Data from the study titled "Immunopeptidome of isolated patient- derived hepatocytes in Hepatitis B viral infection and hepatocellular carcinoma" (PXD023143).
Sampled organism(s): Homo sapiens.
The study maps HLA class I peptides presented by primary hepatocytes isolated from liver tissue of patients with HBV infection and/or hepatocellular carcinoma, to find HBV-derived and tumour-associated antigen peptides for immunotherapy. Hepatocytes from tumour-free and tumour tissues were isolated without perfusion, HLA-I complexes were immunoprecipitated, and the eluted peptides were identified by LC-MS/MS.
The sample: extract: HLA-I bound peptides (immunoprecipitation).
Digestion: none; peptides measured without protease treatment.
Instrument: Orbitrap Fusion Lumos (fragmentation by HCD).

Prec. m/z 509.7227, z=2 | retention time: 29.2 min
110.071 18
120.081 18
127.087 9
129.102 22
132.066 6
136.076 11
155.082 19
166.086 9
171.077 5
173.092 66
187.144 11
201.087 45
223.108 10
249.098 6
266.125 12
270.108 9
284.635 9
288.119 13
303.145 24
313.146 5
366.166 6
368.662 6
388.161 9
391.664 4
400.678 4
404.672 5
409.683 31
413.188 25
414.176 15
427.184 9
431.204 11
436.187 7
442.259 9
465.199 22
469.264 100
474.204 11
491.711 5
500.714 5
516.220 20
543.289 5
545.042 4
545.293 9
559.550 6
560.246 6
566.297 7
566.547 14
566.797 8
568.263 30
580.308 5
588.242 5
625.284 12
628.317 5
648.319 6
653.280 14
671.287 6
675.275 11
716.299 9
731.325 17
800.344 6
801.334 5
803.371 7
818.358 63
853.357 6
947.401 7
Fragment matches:
ion	m/z
y1 +F	166.086
y2 +H	303.145
y3 +Q	431.204
y4 +H	568.263
y4^2	284.635
y5 +Y	731.325
y5^2	366.166
y6 +S	818.358
y6^2	409.683
y7 +E	947.401
y7^2	474.204
b2 +AE	201.087
b3 +S	288.119
b5 +YH	588.242
b6 +Q	716.299
b7 +H	853.357
b7^2	427.184
y3-17	414.176
y6-18	800.344
y6-17	801.334
y6-18^2	400.678
y7-18^2	465.199
b3-18	270.108
a2	173.092
a5	560.246
parent-18^2	500.714
int. HQ	266.125
int. SYH	388.161
int. SYHQ	516.220
H immonium	110.071
F immonium	120.081
Y immonium	136.076
Best candidate: AESYHQHF (confidence 99%)
PTMs: none; Chemical formula: C46H59N13O14; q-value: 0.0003; Protein match: Tumor necrosis factor alpha-induced protein 2 (TNFAIP2, Q03169); Observed mass: 1017.431 Da; Order not shown by the fragments: none